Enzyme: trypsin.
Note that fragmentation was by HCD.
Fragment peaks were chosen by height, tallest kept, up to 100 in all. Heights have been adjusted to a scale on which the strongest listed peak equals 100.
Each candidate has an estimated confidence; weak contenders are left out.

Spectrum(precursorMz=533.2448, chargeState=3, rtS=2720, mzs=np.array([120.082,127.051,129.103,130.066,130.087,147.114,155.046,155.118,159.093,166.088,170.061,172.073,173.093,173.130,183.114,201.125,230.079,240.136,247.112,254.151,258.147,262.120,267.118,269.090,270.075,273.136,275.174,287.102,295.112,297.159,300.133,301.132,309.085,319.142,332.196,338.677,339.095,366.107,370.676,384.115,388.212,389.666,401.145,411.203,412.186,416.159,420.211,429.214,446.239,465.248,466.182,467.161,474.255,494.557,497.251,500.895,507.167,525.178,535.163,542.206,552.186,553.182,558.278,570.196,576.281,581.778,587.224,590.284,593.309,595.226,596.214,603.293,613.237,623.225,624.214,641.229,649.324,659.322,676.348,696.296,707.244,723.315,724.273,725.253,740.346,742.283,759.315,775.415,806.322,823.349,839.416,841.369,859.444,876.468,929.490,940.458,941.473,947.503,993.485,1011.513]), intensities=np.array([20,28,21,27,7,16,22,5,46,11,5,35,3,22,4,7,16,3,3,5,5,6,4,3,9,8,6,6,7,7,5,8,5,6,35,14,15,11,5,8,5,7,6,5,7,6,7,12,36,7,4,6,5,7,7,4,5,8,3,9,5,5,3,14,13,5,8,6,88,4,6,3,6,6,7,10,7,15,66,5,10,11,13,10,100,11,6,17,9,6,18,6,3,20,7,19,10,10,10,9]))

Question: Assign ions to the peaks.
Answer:
ion	m/z
y1	147.114
y2	275.174
y3	332.196
y4	446.239
y5	593.309
y5^2	297.159
y6	740.346
y6^2	370.676
y7	839.416
y7^2	420.211
y8	940.458
b2	172.073
b3	287.102
b4	401.145
b5	587.224
b7	759.315
y1-18	129.103
y1-17	130.087
y2-17	258.147
y4-17	429.214
y5-17	576.281
y6-64	676.348
y6-17	723.315
y6-64^2	338.677
y7-64	775.415
y7-64^2	388.212
y8-64	876.468
y9-64	947.503
y9-18	993.485
y9-18^2	497.251
y10-18^2	590.284
b2-17	155.046
b3-18	269.090
b3-17	270.075
b4-17	384.115
b5-17	570.196
b7-17	742.283
int AT	173.093
int TV-28	173.130
int TV-18	183.114
int TV	201.125
int ND	230.079
int VM[Oxidation]	247.112
int FN	262.120
int M[Oxidation]F-28	267.118
int NW-28	273.136
int M[Oxidation]F	295.112
int NGQ	300.133
int NW	301.132
int FNG	319.142
int DNW	416.159
int M[Oxidation]FNG	466.182
F immonium	120.082
W immonium	159.093

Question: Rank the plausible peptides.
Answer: {"GNDNWATVM[Oxidation]FNGQK": "99%"}

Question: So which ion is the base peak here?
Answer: m/z 740.346 is identified as y6, representing the last 6 residues (MFNGQK), charge 1+.

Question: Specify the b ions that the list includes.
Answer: b2, b3, b4, b5 and b7.

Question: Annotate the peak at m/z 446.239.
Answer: Identity of m/z 446.239: y4 - the last 4 residues (NGQK), charge 1+.